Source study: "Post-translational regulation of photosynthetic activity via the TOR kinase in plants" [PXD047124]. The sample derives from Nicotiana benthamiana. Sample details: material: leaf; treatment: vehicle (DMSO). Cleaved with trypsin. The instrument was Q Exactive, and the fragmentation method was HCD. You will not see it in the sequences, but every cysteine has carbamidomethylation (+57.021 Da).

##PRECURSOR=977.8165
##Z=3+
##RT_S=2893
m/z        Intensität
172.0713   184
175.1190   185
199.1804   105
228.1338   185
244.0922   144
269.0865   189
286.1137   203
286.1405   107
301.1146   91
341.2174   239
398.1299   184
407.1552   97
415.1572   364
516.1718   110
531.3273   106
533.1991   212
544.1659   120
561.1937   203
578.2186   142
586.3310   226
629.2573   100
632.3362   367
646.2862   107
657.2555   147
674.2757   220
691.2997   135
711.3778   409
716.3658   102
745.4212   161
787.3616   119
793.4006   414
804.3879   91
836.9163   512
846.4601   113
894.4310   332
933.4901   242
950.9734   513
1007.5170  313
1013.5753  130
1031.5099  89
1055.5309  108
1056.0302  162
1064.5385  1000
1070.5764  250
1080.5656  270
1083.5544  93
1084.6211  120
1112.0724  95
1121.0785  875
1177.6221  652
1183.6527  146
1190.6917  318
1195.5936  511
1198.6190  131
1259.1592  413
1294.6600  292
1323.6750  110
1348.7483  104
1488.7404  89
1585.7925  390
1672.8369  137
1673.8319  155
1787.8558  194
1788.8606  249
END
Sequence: NGNEYLINLIDSPGHVDFSSEVTAALR (confidence 99%)
Mods: none | Elemental formula: C128H199N35O44 | Calculated monoisotopic mass: 2930.4410 Da | Precursor error: -4.5 ppm | Explained intensity: 77% | Backbone bonds with an ion: 20 of 26 | Neutral mass: 2930.428 Da | Residues the ladder does not order: N1-G2, S20-V22, T23-L26
Peak labels: y(1) at 175.12 | y(5) at 531.33 | y(8) at 846.46 | y(9) at 933.49 | y(10) at 1080.57 | y(11) at 1195.59 | y(12) at 1294.66 | y(13)^2 at 716.37 | y(14) at 1488.74 | y(15) at 1585.79 | y(15)^2 at 793.40 | y(16) at 1672.84 | y(16)^2 at 836.92 | y(17) at 1787.86 | y(17)^2 at 894.43 | y(18)^2 at 950.97 | y(19)^2 at 1007.52 | y(20)^2 at 1064.54 | y(21)^2 at 1121.08 | y(22)^2 at 1177.62 | y(23)^2 at 1259.16 | y(24)^2 at 1323.68 | b(2) at 172.07 | b(3) at 286.11 | b(4) at 415.16 | b(5) at 578.22 | b(6) at 691.30 | b(7) at 804.39 | b(9) at 1031.51 | y(20)-18^2 at 1055.53 | y(20)-17^2 at 1056.03 | y(21)-18^2 at 1112.07 | b(3)-17 at 269.09 | b(4)-17 at 398.13 | b(5)-17 at 561.19 | b(6)-17 at 674.28 | b(7)-17 at 787.36 | int IN at 228.13 | int NE at 244.09 | int GNE at 301.11 | int LIN at 341.22 | int NEY at 407.16 | y(16)+i at 1673.83 | y(17)+i at 1788.86